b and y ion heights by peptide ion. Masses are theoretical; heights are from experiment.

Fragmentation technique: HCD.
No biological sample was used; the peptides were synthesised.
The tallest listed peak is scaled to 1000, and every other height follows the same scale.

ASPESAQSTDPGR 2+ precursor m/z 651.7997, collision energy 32
159.076	80 <b2>
175.119	40 <y1>
256.129	20 <b3>
329.193	1000 <y3>
385.172	80 <b4>
444.220	80 <y4>
472.204	20 <b5>
543.241	10 <b6>
545.268	80 <y5>
572.765	990 <y11^2+>
616.281	50 <y12^2+>
632.300	250 <y6>
760.358	190 <y7>
831.396	130 <y8>
918.428	360 <y9>
1047.470	100 <y10>
1144.523	100 <y11>

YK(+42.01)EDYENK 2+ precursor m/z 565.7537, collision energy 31
147.113	100 <y1>
261.156	400 <y2>
334.176	480 <b2>
390.198	80 <y3>
463.219	110 <b3>
484.222	160 <y7^2+>
553.262	240 <y4>
578.246	110 <b4>
668.289	260 <y5>
741.309	40 <b5>
797.331	1000 <y6>
870.352	20 <b6>
967.437	410 <y7>

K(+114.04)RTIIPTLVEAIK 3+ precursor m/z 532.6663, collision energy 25
147.113	20 <y1>
307.193	130 <b4^2+>
331.234	20 <y3>
336.718	10 <y6^2+>
363.735	350 <b5^2+>
412.261	80 <b6^2+>
435.768	1000 <y8^2+>
460.277	30 <y4>
462.785	50 <b7^2+>
492.310	30 <y9^2+>
500.294	10 <b3>
519.327	20 <b8^2+>
559.345	90 <y5>
613.378	380 <b4>
672.429	100 <y6>
726.462	580 <b5>
773.477	110 <y7>
870.529	520 <y8>
924.562	10 <b7>

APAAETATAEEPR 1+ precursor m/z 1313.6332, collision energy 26
175.119	20 <y1>
272.172	1000 <y2>
311.171	20 <b4>
401.214	180 <y3>
541.262	20 <b6>
601.294	40 <y5>
612.299	30 <b7>
702.342	20 <y6>
713.346	40 <b8>
773.379	30 <y7>
784.384	30 <b9>
874.427	250 <y8>
913.426	90 <b10>
1042.469	270 <b11>
1074.506	30 <y10>
1145.543	420 <y11>